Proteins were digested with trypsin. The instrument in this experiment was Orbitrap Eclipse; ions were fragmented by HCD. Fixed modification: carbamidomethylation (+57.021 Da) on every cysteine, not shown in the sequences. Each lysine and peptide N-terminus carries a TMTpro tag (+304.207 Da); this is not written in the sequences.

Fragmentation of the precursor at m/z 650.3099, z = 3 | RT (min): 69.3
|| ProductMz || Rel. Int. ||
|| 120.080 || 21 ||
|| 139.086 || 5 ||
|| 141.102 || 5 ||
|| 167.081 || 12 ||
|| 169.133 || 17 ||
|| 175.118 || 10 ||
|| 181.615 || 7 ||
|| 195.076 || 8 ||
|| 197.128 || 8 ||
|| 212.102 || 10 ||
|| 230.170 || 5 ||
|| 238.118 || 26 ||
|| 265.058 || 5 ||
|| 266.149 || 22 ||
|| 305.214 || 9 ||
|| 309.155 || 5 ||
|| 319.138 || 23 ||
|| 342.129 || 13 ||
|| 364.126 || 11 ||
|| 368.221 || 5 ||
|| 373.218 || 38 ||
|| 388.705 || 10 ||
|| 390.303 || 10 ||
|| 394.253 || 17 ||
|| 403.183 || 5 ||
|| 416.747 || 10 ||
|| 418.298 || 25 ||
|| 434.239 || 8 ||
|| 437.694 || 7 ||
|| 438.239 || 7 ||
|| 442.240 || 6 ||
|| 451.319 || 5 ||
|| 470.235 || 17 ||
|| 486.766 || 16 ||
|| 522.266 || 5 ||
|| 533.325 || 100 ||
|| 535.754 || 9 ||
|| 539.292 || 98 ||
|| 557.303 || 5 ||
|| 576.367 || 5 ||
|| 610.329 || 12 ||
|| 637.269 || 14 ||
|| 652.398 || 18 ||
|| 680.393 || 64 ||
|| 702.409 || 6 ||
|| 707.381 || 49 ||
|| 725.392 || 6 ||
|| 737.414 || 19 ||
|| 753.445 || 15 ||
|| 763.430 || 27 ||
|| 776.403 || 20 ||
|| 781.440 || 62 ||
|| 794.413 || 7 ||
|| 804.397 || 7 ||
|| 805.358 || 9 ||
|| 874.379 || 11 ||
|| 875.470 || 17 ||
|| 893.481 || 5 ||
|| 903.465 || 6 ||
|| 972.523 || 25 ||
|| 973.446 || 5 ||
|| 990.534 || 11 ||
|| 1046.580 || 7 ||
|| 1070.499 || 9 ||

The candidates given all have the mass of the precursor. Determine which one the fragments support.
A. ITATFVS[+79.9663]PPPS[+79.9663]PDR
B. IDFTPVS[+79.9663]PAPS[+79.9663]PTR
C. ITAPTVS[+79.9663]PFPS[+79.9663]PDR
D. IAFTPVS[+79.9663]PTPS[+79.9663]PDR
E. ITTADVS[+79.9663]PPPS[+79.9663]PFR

IDFTPVS[+79.9663]PAPS[+79.9663]PTR, labeled B.

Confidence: 98%
Assignments: 533.325 b2, 539.292 y5-H3PO4, 680.393 b3, 781.440 b4, 707.381 y7-H3PO4, 373.218 y3, 763.430 b4-H2O, 418.298 b1, 319.138 y5 2+, 266.149 internal PAP, 120.080 immonium F, 652.398 a3, 169.133 internal PV-CO, 753.445 a4, 637.269 y5, 610.329 y6-H3PO4, 364.126 internal PVS[+79.9663], 874.379 y8-H3PO4, 175.118 y1, 390.303 a1, 535.754 y10-H3PO4 2+, 805.358 y7, 305.214 tag ion, 1070.499 y10-H3PO4, 197.128 internal PV, 437.694 y8-H3PO4 2+, 1046.580 b7-H3PO4, 442.240 y4-H3PO4, 973.446 y9-H3PO4, 265.058 internal S[+79.9663]P, 403.183 y7 2+